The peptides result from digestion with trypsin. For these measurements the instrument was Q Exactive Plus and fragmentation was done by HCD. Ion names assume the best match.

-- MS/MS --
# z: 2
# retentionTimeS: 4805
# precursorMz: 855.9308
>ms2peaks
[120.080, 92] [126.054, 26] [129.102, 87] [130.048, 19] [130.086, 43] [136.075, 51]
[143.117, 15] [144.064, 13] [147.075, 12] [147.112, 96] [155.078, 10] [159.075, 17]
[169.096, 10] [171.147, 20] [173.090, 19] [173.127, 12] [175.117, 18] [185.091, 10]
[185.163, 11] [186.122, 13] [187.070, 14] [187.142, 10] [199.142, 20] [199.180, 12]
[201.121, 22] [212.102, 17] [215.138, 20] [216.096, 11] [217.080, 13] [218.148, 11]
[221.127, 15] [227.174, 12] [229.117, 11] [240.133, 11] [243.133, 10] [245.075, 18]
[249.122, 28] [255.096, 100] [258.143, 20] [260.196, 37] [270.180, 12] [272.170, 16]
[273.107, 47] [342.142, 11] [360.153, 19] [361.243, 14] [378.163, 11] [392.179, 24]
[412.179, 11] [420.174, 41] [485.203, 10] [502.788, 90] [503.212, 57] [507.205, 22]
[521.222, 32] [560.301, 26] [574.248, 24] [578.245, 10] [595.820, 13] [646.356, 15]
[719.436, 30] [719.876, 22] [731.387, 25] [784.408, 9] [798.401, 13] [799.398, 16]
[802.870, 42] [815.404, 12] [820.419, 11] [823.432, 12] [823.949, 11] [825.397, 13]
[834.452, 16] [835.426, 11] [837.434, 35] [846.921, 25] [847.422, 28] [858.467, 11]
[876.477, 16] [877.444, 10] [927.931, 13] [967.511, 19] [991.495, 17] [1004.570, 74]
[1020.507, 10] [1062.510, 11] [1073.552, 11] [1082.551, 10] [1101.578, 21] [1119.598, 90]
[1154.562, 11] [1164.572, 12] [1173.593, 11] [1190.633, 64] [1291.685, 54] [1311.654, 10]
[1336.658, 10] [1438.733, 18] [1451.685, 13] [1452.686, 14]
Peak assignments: immonium F 120.080, y1-H2O+ 129.102, y1-NH3+ 130.086, b1+ 144.064, y1+ 147.112, int(AD-CO) 159.075, int(TA) 173.090, int(AD) 187.070, int(TL-CO) 187.142, int(ID-CO) 201.121, int(TL) 215.138, int(FT-CO) 221.127, int(ID) 229.117, int(FT) 249.122, b2-H2O+ 255.096, y2+ 260.196, b2+ 273.107, int(EFT-H2O) 360.153, y3+ 361.243, int(EFT) 378.163, a3+ 392.179, b3+ 420.174, y9++ 502.788, b4-H2O+ 503.212, b4+ 521.222, y10++ 560.301, b5-H2O+ 574.248, y11++ 595.820, y6+ 719.436, y13++ 719.876, y14++ 784.408, precursor-H2O++ 846.921, precursor-NH3++ 847.422, y9+ 1004.570, y10-H2O+ 1101.578, y10+ 1119.598, y11-NH3+ 1173.593, y11+ 1190.633, y12+ 1291.685, y13+ 1438.733
Matches:
1) [+42.0106]-TEFTADGIDRTTTLK	confident
Elemental formula: C73H119N19O28 | Calculated mass: 1709.8472 Da | Precursor mass error: -0.1 ppm | Share of listed intensity explained: 62% | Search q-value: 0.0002 | Order taken from the database: G7-D9, R10-T12